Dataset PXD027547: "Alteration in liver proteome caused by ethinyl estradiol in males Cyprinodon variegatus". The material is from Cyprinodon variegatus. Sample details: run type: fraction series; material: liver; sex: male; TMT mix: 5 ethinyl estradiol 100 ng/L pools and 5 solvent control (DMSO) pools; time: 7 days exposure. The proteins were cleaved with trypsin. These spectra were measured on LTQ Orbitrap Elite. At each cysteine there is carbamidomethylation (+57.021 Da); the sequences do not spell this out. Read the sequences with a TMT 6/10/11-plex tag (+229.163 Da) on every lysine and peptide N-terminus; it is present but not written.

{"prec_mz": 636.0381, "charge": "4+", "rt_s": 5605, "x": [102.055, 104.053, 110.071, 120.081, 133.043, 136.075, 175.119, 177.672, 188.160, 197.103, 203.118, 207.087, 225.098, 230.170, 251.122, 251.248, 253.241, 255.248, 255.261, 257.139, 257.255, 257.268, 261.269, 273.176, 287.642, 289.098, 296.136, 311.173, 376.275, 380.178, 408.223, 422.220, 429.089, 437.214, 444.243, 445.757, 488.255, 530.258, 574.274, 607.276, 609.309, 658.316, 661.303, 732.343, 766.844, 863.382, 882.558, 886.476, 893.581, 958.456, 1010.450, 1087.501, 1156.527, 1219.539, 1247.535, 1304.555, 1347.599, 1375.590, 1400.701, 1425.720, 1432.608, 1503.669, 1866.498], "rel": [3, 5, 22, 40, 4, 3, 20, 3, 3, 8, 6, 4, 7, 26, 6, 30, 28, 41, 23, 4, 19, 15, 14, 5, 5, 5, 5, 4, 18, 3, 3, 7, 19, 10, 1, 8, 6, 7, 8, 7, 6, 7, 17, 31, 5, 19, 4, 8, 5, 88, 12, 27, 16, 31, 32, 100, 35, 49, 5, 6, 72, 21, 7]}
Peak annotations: 102.06: E immonium, 104.05: M immonium, 110.07: H immonium, 120.08: F immonium, 133.04: C(cam) immonium, 175.12: y1, 197.10: SH-CO internal, 207.09: SH-H2O internal, 225.10: SH internal, 230.17: tag ion, 287.64: y4²⁺, 289.10: CGA internal, 296.14: ASH internal, 422.22: b5²⁺, 437.21: y3, 574.27: y4, 658.32: b3-NH3, 661.30: y5, 732.34: y6, 863.38: y7, 958.46: b6, 1010.45: y8, 1087.50: b7, 1219.54: a8, 1247.54: b8, 1304.56: b9, 1347.60: a10, 1375.59: b10, 1432.61: b11
Top hit: RECPADECGAGVFMASHFDR [high]
Modifications: only the fixed ones; Formula: C103[13C]4H162N31[15N]O34S3; Precursor mass error: +1.4 ppm; Bonds covered: 14 of 19; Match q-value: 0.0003; Protein's organism: Cyprinodon variegatus; Precursor neutral mass: 2540.123 Da; Order taken from the database: R1-A5, F18-D19